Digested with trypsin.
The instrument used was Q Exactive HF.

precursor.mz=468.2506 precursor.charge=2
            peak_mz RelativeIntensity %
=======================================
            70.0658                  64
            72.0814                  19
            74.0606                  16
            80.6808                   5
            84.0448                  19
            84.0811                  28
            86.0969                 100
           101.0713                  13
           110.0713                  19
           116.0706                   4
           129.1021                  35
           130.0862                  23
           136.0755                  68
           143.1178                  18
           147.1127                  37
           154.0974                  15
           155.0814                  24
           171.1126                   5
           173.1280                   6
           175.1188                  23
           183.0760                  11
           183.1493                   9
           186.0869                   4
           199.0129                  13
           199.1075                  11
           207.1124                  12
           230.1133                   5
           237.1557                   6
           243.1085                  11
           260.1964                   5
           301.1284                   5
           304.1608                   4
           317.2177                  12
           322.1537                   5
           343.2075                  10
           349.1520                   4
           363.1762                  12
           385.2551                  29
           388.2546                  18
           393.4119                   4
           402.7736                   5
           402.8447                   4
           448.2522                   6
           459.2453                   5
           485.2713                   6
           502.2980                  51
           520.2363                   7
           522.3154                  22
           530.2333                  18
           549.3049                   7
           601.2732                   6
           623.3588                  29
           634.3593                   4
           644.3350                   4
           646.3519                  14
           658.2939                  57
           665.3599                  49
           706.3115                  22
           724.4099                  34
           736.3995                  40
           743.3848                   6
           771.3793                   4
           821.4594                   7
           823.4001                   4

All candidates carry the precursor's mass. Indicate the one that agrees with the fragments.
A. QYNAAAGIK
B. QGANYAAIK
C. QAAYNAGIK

Best fit: C
Matched b and y ions per candidate: 4 for A, 3 for B and 7 for C.

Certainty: high, 99%
Fragment annotation: 147.11 y1, 260.20 y2, 317.22 y3, 388.25 y4, 502.30 y5, 665.36 y6, 736.40 y7, 129.10 y1-H2O, 130.09 y1-NH3, 485.27 y5-NH3, 183.08 b2-NH3, 530.23 b5-H2O, 601.27 b6-H2O, 658.29 b7-H2O, 771.38 b8-H2O, 101.07 a1, 459.25 prec-H2O^2, 143.12 internal GI-CO, 171.11 internal GI, 186.09 internal NA, 243.11 internal NAG, 349.15 internal AYN, 84.04 immonium Q-NH3, 84.08 immonium K-NH3, 86.10 immonium L/I, 136.08 immonium Y
Likely interfering peptide: LPTTHPIR/2 at m/z 467.78, with 175.12 y1, 385.26 y3, 522.32 y4, 623.36 y5, 724.41 y6, 821.46 y7